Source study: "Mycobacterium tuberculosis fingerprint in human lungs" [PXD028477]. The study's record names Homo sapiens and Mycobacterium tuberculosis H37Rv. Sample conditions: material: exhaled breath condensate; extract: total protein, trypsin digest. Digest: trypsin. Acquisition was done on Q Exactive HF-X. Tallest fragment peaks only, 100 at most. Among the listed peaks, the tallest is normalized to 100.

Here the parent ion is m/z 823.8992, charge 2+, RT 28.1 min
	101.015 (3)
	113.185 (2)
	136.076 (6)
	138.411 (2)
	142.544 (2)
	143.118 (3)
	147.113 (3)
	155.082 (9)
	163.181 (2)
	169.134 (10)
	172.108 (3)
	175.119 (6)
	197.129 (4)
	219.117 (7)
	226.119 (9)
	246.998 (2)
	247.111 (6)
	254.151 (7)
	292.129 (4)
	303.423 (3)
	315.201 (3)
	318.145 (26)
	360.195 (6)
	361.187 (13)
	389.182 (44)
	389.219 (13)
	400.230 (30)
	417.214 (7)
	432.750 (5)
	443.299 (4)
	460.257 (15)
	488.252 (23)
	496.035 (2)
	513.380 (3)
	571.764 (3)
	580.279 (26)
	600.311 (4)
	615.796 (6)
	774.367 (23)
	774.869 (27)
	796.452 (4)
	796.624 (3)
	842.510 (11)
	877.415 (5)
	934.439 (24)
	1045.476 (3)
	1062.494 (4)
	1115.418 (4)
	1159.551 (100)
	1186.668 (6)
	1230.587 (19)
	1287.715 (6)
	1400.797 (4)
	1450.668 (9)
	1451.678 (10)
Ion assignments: y1 175.119, y4 400.230, y6 600.311, y9 877.415, y10 934.439, y11 1062.494, y12 1159.551, y12++ 580.279, y13 1230.587, y13++ 615.796, y15 1450.668, y16++ 774.367, b2 197.129, b3 254.151, b4 417.214, b5 488.252, y11-NH3 1045.476, y12-NH3++ 571.764, a2 169.134, a4 389.219, a5 460.257, int PG 155.082, int PQ 226.119, int GYA 292.129, int PGY 318.145, int PGYA 389.182, imm. Y 136.076, y16++ iso1 774.869, y15 iso1 1451.678
Candidates:
#1 VPGYAPQGGGYAEPAGR: 99%
Theoretical neutral mass: 1645.7849 Da; Bonds covered: 11 of 16; Protein: FHA domain-containing protein FhaA (fhaA, P71590); Taxon: Mycobacterium tuberculosis; Observed mass: 1645.784 Da